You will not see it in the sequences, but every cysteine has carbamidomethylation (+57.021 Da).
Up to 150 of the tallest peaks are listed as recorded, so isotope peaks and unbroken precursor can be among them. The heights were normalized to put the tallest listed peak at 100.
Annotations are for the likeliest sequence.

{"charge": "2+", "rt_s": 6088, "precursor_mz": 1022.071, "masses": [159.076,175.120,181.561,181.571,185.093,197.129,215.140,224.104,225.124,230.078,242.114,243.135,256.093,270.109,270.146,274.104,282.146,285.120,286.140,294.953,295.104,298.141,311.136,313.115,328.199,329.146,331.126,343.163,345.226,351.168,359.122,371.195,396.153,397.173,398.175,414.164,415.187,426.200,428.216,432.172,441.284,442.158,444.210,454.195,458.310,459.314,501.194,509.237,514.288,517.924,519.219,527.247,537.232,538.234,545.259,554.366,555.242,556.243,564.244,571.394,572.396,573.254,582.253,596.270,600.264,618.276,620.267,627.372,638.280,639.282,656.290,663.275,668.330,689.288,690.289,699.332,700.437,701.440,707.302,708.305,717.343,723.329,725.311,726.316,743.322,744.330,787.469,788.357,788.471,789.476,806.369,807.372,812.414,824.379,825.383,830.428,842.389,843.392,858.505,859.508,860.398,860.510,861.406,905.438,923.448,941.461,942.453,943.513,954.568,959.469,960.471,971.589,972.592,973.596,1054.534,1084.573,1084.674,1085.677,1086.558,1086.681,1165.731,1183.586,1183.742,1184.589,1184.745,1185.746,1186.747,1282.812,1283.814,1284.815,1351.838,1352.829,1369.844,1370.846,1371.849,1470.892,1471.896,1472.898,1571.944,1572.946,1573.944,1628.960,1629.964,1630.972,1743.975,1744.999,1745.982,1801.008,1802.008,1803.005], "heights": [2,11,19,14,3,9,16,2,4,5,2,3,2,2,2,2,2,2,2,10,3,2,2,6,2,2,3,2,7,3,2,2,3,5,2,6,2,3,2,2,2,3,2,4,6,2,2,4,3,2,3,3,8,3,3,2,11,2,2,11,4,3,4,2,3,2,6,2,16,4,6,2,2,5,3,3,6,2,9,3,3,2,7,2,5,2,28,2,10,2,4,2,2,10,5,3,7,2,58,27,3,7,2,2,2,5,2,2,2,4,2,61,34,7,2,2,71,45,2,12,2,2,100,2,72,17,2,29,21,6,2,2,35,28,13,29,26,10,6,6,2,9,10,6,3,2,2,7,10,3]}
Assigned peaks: y1 +R (175.120), y2 +K(ac) (345.226), y3 +L (458.310), y4 +L (571.394), y5 +E (700.437), y6 +S (787.469), y7 +A (858.505), y8 +I (971.589), y9 +I (1084.674), y10 +V (1183.742), y11 +V (1282.812), y12 +S (1369.844), y13 +T (1470.892), y14 +T (1571.944), y15 +G (1628.960), y16 +D (1743.975), y17 +G (1801.008), b2 +EI (243.135), b4 +GD (415.187), b6 +GT (573.254), b9 +TSV (860.398), b10 +V (959.469), y2-NH3 (328.199), y3-NH3 (441.284), y4-NH3 (554.366), y8-NH3 (954.568), y10-H2O (1165.731), y12-H2O (1351.838), b2-H2O (225.124), b3-H2O (282.146), b4-H2O (397.173), b5-H2O (454.195), b6-H2O (555.242), b7-H2O (656.290), b8-H2O (743.322), b9-H2O (842.389), b10-H2O (941.461), b11-H2O (1054.534), a2 (215.140), a6 (545.259), internal GT (159.076), internal GDG (230.078), internal DGT-H2O (256.093), internal DGT (274.104), internal IGD (286.140), internal GDGT (331.126), internal IGDG (343.163), b4-H2O 13C (398.175), y3 13C (459.314), b6-H2O 13C (556.243), y4 13C (572.396), y5 13C (701.440), b8-H2O 13C (744.330), y6 13C (788.471), y6 13C2 (789.476), b9-H2O 13C (843.392), y7 13C (859.508), y7 13C2 (860.510), b9 13C (861.406), b10 13C (960.471), y8 13C (972.592), y8 13C2 (973.596), y9 13C (1085.677), y9 13C2 (1086.681), y10 13C (1184.745), y10 13C2 (1185.746), y10 13C3 (1186.747), y11 13C (1283.814), y11 13C2 (1284.815), y12 13C (1370.846), y12 13C2 (1371.849), y13 13C (1471.896), y13 13C2 (1472.898), y14 13C (1572.946), y14 13C2 (1573.944), y15 13C (1629.964), y15 13C2 (1630.972), y17 13C (1802.008), y17 13C2 (1803.005)
Top candidate: EIGDGTTSVVIIASELLK(ac)R 0.99
PTMs: acetylation on K18
Calculated monoisotopic mass: 2042.1259 Da
Explained intensity: 79%
Backbone bonds with an ion: 17 of 18
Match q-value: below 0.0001
Protein: T-complex protein 1 subunit alpha (TCP1, P12612)
Observed mass: 2042.127 Da

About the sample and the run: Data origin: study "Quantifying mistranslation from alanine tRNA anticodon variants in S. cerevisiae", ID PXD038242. Source organism: Saccharomyces cerevisiae. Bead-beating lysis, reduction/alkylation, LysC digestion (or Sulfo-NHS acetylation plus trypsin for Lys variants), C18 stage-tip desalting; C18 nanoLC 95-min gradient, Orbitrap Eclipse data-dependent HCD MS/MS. Experimental condition: material: cells; medium: medium lacking leucine and uracil. The enzyme used for digestion was trypsin. Fragment spectra were generated by HCD and measured on Orbitrap Eclipse.